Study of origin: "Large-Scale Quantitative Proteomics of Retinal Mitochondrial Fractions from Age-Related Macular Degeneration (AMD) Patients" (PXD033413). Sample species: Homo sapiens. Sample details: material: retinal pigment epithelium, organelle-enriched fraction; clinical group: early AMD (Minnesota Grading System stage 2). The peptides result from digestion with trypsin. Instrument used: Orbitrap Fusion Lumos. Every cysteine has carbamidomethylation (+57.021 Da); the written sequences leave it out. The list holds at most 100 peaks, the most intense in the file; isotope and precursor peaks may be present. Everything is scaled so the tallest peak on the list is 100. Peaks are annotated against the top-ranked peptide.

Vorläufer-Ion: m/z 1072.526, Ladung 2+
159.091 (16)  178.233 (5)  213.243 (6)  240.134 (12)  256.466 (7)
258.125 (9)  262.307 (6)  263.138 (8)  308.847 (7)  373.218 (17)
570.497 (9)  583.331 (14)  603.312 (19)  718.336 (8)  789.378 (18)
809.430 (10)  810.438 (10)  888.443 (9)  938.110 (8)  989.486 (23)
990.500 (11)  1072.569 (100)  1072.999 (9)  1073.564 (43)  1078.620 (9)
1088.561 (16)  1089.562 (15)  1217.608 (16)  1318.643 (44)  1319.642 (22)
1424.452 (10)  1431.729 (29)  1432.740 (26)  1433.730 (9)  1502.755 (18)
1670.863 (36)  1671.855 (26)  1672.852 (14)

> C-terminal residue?
R (arginine).

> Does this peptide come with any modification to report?
No, there is none to report.

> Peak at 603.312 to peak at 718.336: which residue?
Here the gap is 115.024, a match for aspartate (D) with its residue mass of 115.027.

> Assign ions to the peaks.
373.218 y3 +PTR, 603.312 y5 +TE, 718.336 y6 +D, 789.378 y7 +A, 888.443 y8 +V, 989.486 y9 +T, 1088.561 y10 +V, 1217.608 y11 +E, 1318.643 y12 +T, 1431.729 y13 +L, 1502.755 y14 +A, 1670.863 y16 +PA, 258.125 b2 +WA, 240.134 int PAA, 159.091 imm W, 1089.562 y10 isotope, 1319.642 y12 isotope, 1432.740 y13 isotope, 1671.855 y16 isotope, 1672.852 y16 2nd isotope

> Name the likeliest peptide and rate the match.
- WAESPAALTEVTVADTEPTR - 99%

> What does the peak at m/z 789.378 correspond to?
What appears at m/z 789.378 is y7, namely the last 7 residues (ADTEPTR), charge 1+.

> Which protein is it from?
Piezo-type mechanosensitive ion channel component 1 (PIEZO1, Q92508), residues 541 to 560.

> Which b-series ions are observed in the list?
b2.